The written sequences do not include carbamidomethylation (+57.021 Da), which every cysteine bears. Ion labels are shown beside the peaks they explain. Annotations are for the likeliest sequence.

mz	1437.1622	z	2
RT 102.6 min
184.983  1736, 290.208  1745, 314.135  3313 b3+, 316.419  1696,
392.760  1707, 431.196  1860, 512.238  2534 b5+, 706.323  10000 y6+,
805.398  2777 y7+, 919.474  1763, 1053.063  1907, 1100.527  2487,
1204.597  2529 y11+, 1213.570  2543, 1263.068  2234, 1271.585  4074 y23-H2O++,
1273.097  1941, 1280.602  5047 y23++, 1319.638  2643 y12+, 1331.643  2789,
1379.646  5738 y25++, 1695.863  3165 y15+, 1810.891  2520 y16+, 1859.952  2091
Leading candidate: DPTPTYSATEDTFKDTANLVKEDSEV
Conf.: good, 90%
Formula: C123H189N29O50
Error: -1.4 ppm
Matched intensity: 63%
Cleavages seen: 9 of 25
Protein: Low-density lipoprotein receptor-related protein 2 (LRP2, P98164)
Species: Homo sapiens
Measured neutral mass: 2872.310 Da
Stretches of unproven order: P2-T3, P4-T5, Y6-E10, T12-K14, T16-L19, K21-V26

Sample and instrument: Organism: Homo sapiens. Label-free quantitative proteomics of organelle (mitochondria)-enriched fractions of retinal pigment epithelium from human donor eyes, comparing donors without AMD (Minnesota Grading System stage 1) with donors with early AMD (stage 2). The aim is to find dysregulation of the RPE mitochondrial proteome during the transition from healthy aging to early AMD. Sample details: material: retinal pigment epithelium, organelle-enriched fraction; clinical group: early AMD (Minnesota Grading System stage 2). Enzymatic digestion was performed using trypsin. Acquired on Orbitrap Fusion Lumos.